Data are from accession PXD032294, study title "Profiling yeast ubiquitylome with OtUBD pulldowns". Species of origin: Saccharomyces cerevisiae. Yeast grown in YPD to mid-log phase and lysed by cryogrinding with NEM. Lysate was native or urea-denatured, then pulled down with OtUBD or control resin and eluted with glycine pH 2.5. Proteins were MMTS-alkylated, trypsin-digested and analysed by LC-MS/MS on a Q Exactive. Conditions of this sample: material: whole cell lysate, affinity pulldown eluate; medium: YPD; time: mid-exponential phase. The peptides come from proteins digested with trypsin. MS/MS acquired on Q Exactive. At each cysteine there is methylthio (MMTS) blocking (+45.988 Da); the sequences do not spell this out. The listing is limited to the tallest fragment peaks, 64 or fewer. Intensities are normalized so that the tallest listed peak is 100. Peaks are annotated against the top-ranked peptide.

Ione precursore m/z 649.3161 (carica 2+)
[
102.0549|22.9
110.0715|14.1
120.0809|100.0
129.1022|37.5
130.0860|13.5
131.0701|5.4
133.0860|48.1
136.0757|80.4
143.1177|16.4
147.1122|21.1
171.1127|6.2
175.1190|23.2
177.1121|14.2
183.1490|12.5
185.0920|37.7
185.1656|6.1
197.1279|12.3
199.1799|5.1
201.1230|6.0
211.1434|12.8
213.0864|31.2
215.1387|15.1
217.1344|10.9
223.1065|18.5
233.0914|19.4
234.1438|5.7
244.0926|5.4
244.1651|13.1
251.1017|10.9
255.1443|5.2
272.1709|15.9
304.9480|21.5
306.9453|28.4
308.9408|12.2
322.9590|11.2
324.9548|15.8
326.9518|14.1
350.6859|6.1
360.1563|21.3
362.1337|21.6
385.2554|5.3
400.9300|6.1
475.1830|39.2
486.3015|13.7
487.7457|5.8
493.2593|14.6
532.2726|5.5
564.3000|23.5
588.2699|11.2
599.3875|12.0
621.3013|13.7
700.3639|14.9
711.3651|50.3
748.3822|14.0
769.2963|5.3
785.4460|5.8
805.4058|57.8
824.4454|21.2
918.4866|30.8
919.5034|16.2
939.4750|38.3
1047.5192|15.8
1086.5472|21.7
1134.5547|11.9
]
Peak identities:
  175.1190 y1 +R
  272.1709 y2 +P
  385.2554 y3 +L
  486.3015 y4 +T
  599.3875 y5 +L
  748.3822 y6 +C
  805.4058 y7 +G
  918.4866 y8 +L
  1047.5192 y9 +E
  1134.5547 y10 +S
  251.1017 b2 +YS
  255.1443 y2-NH3
  233.0914 b2-H2O
  362.1337 b3-H2O
  223.1065 a2
  102.0549 Imm-E
  136.0757 Imm-Y
Candidate peptides:
1. YSELGCLTLPR (99%)
Chemical formula: C56H92N14O17S2
Theoretical neutral mass: 1296.6206 Da
Intensity explained: 30%
Backbone bonds with an ion: 10 of 10
Order taken from the database: none